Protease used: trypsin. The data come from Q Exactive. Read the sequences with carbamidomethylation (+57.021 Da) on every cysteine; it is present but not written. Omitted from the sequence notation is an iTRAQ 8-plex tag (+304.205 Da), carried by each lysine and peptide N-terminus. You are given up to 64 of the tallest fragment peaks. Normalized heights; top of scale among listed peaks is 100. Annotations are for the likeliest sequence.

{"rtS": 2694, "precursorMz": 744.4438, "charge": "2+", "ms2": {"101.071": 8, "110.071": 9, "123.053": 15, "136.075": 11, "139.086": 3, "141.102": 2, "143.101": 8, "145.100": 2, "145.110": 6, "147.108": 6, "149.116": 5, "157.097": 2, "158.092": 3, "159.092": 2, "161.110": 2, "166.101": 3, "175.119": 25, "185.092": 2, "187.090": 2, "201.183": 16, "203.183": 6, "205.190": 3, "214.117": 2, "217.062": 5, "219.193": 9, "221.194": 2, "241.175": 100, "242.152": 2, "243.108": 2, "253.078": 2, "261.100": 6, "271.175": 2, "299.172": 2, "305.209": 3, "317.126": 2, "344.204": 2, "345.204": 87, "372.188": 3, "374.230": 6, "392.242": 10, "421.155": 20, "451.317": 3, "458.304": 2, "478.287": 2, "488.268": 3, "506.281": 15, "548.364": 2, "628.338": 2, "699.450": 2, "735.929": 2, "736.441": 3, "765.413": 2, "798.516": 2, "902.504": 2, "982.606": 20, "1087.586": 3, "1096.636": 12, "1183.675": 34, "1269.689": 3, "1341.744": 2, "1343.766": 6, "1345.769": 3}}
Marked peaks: 101.071 imm(Q), 158.092 y1-NH3, 175.119 y1, 271.175 y2-NH3, 305.209 tag ion, 392.242 b1, 458.304 y4, 478.287 a2, 488.268 b2-H2O, 506.281 b2, 699.450 y6, 735.929 precursor-NH3++, 798.516 y7, 902.504 b6, 982.606 y9, 1087.586 b8, 1096.636 y10, 1183.675 b9-NH3
Proposed sequence: SNPSVLQGLLR
P(correct): 99%
Modified residues: only the fixed ones
Elemental formula: C58[13C]7H114N19[15N]O19
Theoretical neutral mass: 1486.8774 Da
Bonds covered: 8 of 10
Neutral mass: 1486.873 Da
Order not shown by the fragments: P3-S4